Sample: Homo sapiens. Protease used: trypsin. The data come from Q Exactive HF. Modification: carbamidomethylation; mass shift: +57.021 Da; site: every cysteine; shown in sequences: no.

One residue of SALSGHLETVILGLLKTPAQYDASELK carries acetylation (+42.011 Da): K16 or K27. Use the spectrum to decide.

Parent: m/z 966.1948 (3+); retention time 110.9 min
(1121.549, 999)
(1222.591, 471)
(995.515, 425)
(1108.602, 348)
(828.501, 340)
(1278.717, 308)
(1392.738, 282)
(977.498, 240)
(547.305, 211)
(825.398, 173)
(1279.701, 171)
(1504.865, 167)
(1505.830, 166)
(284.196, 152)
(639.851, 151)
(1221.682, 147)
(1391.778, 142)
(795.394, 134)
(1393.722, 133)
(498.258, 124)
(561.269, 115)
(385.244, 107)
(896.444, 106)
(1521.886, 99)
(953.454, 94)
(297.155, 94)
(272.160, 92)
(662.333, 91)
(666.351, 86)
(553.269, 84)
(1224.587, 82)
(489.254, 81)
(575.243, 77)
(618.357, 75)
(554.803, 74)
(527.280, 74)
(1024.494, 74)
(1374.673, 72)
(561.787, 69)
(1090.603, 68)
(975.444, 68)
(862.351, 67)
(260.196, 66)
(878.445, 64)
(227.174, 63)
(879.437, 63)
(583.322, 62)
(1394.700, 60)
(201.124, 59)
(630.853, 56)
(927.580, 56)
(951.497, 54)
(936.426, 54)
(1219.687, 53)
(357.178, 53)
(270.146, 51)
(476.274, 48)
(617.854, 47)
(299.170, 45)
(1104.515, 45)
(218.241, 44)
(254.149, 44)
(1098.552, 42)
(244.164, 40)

The modification resides on K16; written in full, SALSGHLETVILGLLK[Acetyl]TPAQYDASELK. The ion evidence from y5 at 547.305, y10 at 1121.549 and y11 at 1222.591 matches a modified K16 and not a modification on K27.

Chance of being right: 99%
Interpreted peaks:
- internal LS, 201.124
- internal IL, 227.174
- a3, 244.164
- b3-H2O, 254.149
- y2, 260.196
- internal TPA, 270.146
- b3, 272.160
- internal LK[Acetyl], 284.196
- internal PAQ, 297.155
- internal LK[Acetyl]T, 385.244
- y4, 476.274
- b10-H2O++, 489.254
- b10++, 498.258
- y5, 547.305
- b6, 553.269
- b11++, 554.803
- y10++, 561.269
- internal PAQYD, 575.243
- b13-H2O++, 630.853
- b13++, 639.851
- y6, 662.333
- b7, 666.351
- b8, 795.394
- y7, 825.398
- b9-H2O, 878.445
- b9, 896.444
- y8-NH3, 936.426
- y8, 953.454
- b10-H2O, 977.498
- b10, 995.515
- y9, 1024.494
- b11-H2O, 1090.603
- y10-NH3, 1104.515
- b11, 1108.602
- y10, 1121.549
- b12, 1221.682
- y11, 1222.591
- b13, 1278.717
- y12-H2O, 1374.673
- b14, 1391.778
- b15, 1504.865